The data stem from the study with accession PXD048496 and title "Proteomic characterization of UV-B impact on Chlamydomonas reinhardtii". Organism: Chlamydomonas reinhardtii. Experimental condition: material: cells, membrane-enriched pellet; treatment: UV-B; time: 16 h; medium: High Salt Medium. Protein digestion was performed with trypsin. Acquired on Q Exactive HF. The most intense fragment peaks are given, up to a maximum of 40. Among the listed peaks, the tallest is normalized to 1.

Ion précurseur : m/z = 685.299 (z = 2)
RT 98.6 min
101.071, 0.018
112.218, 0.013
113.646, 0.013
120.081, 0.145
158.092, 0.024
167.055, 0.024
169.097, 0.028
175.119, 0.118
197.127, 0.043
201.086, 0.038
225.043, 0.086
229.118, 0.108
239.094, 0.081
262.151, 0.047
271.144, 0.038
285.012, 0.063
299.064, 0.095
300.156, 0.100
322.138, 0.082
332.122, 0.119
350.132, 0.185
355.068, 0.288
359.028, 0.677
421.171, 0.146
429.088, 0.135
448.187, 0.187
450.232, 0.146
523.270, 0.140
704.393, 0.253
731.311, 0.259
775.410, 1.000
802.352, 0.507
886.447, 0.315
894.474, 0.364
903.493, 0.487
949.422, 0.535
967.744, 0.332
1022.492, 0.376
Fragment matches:
175.119,y1 +R
731.311,y5
802.352,y6 +A
350.132,b3 +[Formyl]-SSF
421.171,b4 +A
949.422,b8
158.092,y1-NH3
332.122,b3-H2O
322.138,a3
120.081,immonium F
Top hit: [Formyl]-SSFAFAFYMDR
Certainty: very likely
PTMs: formylation on the N-terminus
Formula: C64H84N14O18S
Theoretical neutral mass: 1368.5809 Da
Cleavages seen: 6 of 10
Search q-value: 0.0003
Observed mass: 1368.583 Da